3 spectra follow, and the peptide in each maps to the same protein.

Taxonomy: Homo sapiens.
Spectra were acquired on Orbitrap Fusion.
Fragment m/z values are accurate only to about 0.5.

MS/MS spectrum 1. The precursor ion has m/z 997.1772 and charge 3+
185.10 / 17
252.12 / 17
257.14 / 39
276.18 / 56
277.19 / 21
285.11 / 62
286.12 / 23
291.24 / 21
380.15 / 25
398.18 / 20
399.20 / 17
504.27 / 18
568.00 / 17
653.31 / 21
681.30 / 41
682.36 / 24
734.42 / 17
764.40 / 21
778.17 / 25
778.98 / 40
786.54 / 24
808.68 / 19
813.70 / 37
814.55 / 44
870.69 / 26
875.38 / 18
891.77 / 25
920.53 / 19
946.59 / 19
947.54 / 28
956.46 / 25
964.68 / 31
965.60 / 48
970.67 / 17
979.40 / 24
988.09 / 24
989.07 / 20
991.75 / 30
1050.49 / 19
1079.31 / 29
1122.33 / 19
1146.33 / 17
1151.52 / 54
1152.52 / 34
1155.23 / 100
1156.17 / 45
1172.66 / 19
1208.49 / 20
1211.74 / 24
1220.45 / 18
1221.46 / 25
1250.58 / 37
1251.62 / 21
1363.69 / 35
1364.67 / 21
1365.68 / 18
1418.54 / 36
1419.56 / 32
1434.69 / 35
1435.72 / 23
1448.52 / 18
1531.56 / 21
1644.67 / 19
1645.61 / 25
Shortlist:
1. K(+8)DGQMLPGEDEPLHALVTANTMENVK(+8)K(+8) - secure, 99%
Marked peaks: 1155.23 = y21++, 285.11 = b5++, 1151.52 = y10+, 681.30 = b6+, 813.70 = b15++, 1250.58 = y11+, 1418.54 = b13+, 1363.69 = y12+, 1434.69 = y13+, 1152.52 = y10+ iso1, 1419.56 = b13+ iso1, 1079.31 = b10+, 870.69 = b16++, 778.17 = b14++ or b7+, 956.46 = y17++, 891.77 = y16++, 786.54 = y14++, 1211.74 = y22++, 979.40 = y8+, 1435.72 = y13+ iso1, 291.24 = y2+, 653.31 = b12++ or a6+, 764.40 = y6+, 1251.62 = y11+ iso1, 1364.67 = y12+ iso1, 1208.49 = b11+, 1050.49 = y9+, 504.27 = y4+, 252.12 = b2+, 970.67 = b18++

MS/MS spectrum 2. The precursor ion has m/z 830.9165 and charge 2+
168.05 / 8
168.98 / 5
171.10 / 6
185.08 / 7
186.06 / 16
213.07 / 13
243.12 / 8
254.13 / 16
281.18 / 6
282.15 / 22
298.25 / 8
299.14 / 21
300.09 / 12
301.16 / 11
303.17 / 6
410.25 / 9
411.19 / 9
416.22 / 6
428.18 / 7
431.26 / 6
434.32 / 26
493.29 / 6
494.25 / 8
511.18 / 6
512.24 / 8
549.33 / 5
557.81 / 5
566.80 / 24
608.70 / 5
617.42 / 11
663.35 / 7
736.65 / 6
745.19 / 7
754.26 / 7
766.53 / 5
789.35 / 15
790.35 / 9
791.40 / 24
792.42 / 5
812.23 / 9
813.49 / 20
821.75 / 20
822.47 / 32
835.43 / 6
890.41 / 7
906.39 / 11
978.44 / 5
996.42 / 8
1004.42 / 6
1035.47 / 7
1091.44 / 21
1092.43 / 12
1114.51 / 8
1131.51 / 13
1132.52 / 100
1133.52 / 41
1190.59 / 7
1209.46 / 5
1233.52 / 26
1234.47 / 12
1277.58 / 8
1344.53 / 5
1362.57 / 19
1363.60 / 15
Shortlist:
1. QGIETPEDQNDLR(+10)K(+8) - secure, 99%
Marked peaks: 1132.52 = y9+, 1133.52 = y9+ iso1, 434.32 = y3+, 1233.52 = y10+, 566.80 = y9++, 791.40 = y6+, 282.15 = b3-NH3+, 299.14 = b3+, 821.75 = precursor-H2O++, 1362.57 = y11+, 186.06 = b2+, 1363.60 = y11+ iso1, 1234.47 = y10+ iso1, 906.39 = y7+, 617.42 = y10++, 411.19 = b4-NH3+, 410.25 = b4-H2O+, 168.05 = b2-H2O+, 512.24 = b5-NH3+, 1114.51 = y9-H2O+, 1035.47 = y8+, 428.18 = b4+, 663.35 = y5+, 511.18 = b5-H2O+, 416.22 = y3-H2O+, 303.17 = y2-H2O+, 281.18 = b3-H2O+, 1344.53 = y11-H2O+, 792.42 = y6+ iso1, 557.81 = y9-H2O++, 549.33 = y4+, 1209.46 = b11-H2O+

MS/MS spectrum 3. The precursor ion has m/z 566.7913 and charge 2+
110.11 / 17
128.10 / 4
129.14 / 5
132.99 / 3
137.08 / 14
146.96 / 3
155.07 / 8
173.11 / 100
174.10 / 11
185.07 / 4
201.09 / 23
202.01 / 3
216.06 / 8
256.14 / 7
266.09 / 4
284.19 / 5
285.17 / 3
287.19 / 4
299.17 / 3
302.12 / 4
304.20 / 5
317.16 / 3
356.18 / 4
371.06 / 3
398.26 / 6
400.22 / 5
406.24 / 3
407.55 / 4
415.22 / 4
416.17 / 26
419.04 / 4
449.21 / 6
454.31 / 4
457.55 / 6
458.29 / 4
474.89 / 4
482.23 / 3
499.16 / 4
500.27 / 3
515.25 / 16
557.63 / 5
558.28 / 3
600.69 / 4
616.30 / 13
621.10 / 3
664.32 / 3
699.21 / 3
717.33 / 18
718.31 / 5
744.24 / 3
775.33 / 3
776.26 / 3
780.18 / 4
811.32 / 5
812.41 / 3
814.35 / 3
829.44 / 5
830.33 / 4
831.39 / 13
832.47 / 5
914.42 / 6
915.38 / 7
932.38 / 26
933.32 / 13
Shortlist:
1. SITNTTVC(cam)TK(+8) - secure, 99%
Marked peaks: 173.11 = a2+, 416.17 = y3+ or b4+, 932.38 = y8+, 201.09 = b2+, 717.33 = y6+ or b7+, 515.25 = y4+, 137.08 = y1-H2O+, 616.30 = y5+, 831.39 = y7+, 933.32 = y8+ iso1, 155.07 = y1+, 256.14 = y2+, 915.38 = y8-NH3+, 914.42 = y8-H2O+, 832.47 = y7+ iso1, 284.19 = b3-H2O+, 499.16 = b5-H2O+, 302.12 = b3+, 814.35 = y7-NH3+

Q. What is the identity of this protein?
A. Splicing factor 1 (SF1, Q15637).

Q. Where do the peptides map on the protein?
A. KDGQMLPGEDEPLHALVTANTMENVKK (191-217), QGIETPEDQNDLRK (228-241), SITNTTVCTK (272-281).

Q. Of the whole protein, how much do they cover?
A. The coverage comes to 51 of 639 residues, or 8%.